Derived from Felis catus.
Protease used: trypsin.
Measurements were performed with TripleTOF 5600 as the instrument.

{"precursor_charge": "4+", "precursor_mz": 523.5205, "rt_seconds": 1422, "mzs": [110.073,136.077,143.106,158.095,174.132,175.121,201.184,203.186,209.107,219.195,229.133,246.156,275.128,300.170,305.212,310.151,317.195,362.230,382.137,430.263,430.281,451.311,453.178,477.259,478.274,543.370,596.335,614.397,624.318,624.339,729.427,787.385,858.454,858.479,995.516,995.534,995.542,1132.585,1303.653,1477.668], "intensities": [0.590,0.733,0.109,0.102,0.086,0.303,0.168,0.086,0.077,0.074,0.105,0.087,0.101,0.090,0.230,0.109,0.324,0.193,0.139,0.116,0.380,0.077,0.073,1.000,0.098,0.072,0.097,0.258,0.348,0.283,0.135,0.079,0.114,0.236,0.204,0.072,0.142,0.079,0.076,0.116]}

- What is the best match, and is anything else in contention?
  - (+304.21)-GDFYTAHHEDALLAAR, probability 99%

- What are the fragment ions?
  m/z 110.07: H immonium
m/z 136.08: Y immonium
m/z 158.10: y1-NH3
m/z 175.12: y1
m/z 229.13: y2-NH3
m/z 246.16: y2
m/z 275.13: internal HH
m/z 300.17: y3-NH3
m/z 305.21: tag ion
m/z 310.15: internal TAH
m/z 317.20: y3
m/z 362.23: b1
m/z 382.14: internal HED
m/z 430.28: y4
m/z 477.26: b2
m/z 543.37: y5
m/z 596.34: a3
m/z 614.40: y6
m/z 624.34: b3
m/z 729.43: y7
m/z 787.39: b4
m/z 858.48: y8
m/z 995.53: y9
m/z 1132.59: y10
m/z 1477.67: b10

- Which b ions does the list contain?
  b1, b2, b3, b4 and b10.

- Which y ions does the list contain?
  y1, y2, y3, y4, y5, y6, y7, y8, y9 and y10.

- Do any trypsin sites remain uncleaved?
  Zero missed sites.